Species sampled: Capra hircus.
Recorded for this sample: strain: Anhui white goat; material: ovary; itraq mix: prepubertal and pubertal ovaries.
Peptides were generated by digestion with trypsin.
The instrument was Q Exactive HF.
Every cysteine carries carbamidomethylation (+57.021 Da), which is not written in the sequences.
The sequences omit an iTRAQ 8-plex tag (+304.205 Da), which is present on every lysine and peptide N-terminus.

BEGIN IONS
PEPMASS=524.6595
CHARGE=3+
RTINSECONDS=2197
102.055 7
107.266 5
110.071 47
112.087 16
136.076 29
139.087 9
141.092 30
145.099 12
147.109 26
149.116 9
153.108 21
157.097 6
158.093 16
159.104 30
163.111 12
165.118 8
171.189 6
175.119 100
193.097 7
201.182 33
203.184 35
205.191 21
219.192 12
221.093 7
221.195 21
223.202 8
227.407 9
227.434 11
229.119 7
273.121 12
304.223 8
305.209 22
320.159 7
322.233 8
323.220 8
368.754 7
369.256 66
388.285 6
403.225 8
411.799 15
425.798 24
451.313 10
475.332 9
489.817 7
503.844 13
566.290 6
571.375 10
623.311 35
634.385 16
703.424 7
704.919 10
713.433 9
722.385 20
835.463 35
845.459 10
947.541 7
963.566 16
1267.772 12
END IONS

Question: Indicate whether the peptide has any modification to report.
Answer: No, nothing to report.

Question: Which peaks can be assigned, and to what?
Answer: 175.12 = y1, 403.23 = y3, 566.29 = y4, 623.31 = y5, 722.39 = y6, 835.46 = y7, 369.26 = b1(2+), 425.80 = b2(2+), 475.33 = b3(2+), 503.84 = b4(2+), 158.09 = y1-NH3, 273.12 = y2-NH3, 320.16 = int VGY, 112.09 = immonium R-NH3, 136.08 = immonium Y, 305.21 = intact tag

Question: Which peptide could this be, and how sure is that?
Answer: {"KLVGYLDR": 0.99}

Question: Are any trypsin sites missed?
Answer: 1; cleavage was missed after K1.

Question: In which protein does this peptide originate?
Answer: Prosaposin (A0A8C2R3D0), residues 543 to 550 (other genes whose proteins hold it: 3).

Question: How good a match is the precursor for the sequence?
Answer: theoretical_mz=524.6625; error=-5.7 ppm.

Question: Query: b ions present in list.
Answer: b1, b2, b3 and b4.